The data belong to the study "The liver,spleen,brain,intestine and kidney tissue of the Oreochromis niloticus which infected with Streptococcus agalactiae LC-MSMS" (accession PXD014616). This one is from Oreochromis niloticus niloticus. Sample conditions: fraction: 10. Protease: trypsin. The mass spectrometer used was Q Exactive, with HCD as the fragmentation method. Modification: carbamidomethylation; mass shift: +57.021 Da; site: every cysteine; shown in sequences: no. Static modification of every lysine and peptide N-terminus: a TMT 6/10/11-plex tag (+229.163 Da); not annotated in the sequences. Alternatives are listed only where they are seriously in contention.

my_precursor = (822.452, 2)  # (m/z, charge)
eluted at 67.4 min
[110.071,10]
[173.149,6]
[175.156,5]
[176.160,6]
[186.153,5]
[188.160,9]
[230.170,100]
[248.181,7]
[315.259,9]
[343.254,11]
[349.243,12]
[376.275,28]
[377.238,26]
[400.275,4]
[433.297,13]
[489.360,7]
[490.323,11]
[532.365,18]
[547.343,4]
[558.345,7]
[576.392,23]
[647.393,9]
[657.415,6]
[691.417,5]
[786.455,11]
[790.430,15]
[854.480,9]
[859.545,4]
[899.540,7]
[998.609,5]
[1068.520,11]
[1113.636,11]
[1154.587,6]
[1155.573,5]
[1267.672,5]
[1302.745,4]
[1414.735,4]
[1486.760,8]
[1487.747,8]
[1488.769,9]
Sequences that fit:
1) FLGQDYDSLK | 99%
Formula: C70[13C]8H120N14[15N]2O22 | Bonds covered: 8 of 9 | Protein: Calpain-1 catalytic subunit (CAPN1, I3K5P4) | Location: 34-43 | Protein's organism: Oreochromis niloticus | Measured neutral mass: 1642.889 Da | Order not shown by the fragments: Q4-D5
Assigned peaks:
- y1, 376.275
- y2, 489.360
- y3, 576.392
- y4, 691.417
- y5, 854.480
- y8, 1154.587
- y9, 1267.672
- b1, 377.238
- b2, 490.323
- b3, 547.343
- b5, 790.430
- b7, 1068.520
- a1, 349.243
- tag ion, 230.170
Probable co-eluting peptide: LGGTVELVDVGK [z=2] - b2 400.275, y2 433.297, y3 532.365, b4 558.345, y4 647.393, b5 657.415, b6 786.455, y6 859.545, b7 899.540, b8 998.609, b9 1113.636, y11 1302.745